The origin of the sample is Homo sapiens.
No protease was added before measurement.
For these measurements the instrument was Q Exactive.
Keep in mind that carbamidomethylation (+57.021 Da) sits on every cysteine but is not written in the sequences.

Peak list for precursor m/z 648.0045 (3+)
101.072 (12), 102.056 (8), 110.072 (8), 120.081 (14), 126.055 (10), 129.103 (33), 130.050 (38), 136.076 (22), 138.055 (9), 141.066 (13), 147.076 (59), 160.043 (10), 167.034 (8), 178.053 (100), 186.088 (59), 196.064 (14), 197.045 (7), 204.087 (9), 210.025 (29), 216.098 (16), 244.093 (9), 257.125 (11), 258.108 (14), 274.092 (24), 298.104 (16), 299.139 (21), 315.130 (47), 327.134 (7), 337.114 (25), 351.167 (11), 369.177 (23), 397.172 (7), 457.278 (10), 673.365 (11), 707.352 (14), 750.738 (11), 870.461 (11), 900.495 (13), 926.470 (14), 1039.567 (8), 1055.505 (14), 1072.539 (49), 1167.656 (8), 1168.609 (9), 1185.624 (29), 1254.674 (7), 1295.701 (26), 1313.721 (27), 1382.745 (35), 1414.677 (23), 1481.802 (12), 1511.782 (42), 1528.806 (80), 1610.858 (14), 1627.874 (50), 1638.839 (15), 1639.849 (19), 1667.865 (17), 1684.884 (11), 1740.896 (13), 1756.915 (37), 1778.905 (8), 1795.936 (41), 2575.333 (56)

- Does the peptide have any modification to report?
  Negative.

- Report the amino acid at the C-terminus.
  Glutamine, i.e. Q.

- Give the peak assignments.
  1528.806 y13; 147.076 y1; 186.088 b2; 1627.874 y14; 1072.539 y9; 315.130 b3; 1511.782 y13-NH3; 1795.936 b16; 130.050 y1-NH3; 1756.915 y15; 1185.624 y10; 1313.721 y11; 1295.701 y11-H2O; 1667.865 b15; 298.104 b3-NH3; 216.098 internal SQ; 1055.505 y9-NH3; 1610.858 y14-NH3; 258.108 y2-NH3; 900.495 y7; 101.072 imm(Q); 257.125 y2-H2O; 673.365 y5; 870.461 b8; 457.278 internal SQKI; 244.093 internal NE; 1168.609 y10-NH3; 1778.905 b16-NH3; 102.056 imm(E); 397.172 b4-NH3

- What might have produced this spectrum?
  ANEVSQKIGDNLRELQQ, 99%